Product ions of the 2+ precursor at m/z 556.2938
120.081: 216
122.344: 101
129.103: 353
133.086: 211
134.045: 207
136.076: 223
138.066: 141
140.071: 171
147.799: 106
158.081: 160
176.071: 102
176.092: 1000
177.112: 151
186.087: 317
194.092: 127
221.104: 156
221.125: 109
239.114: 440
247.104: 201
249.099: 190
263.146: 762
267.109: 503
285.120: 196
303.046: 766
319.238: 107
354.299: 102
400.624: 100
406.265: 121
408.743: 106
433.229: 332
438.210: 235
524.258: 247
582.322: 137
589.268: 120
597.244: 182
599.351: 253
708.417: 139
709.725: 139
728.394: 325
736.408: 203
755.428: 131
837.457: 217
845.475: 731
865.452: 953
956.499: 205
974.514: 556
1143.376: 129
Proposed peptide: HETRLVEID
Est. probability: 0.99
Modifications: none | Calculated monoisotopic mass: 1110.5669 Da | Precursor mass error: +5.5 ppm | Backbone bonds with an ion: 6 of 8 | Specificity: one end was not made by the enzyme | Stretches of unproven order: T3-R4, L5-V6
Fragment assignments:
m/z 865.45: b7
m/z 845.48: y7
m/z 974.51: y8
m/z 267.11: b2
m/z 239.11: a2
m/z 433.23: b7²⁺
m/z 524.26: b4
m/z 837.46: a7
m/z 134.05: y1
m/z 956.50: y8-H2O
m/z 736.41: b6
m/z 249.10: b2-H2O
m/z 708.42: a6

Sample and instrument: Organism of origin: Homo sapiens. Sample details: material: organoid conditioned medium; treatment: forskolin; dose: 10 µM; time: 24 h secretion after 5 days differentiation; extract: 10 kDa filtrate, endogenous peptides. The enzyme used for digestion was trypsin. Fragmentation by HCD; spectra measured on Q Exactive HF.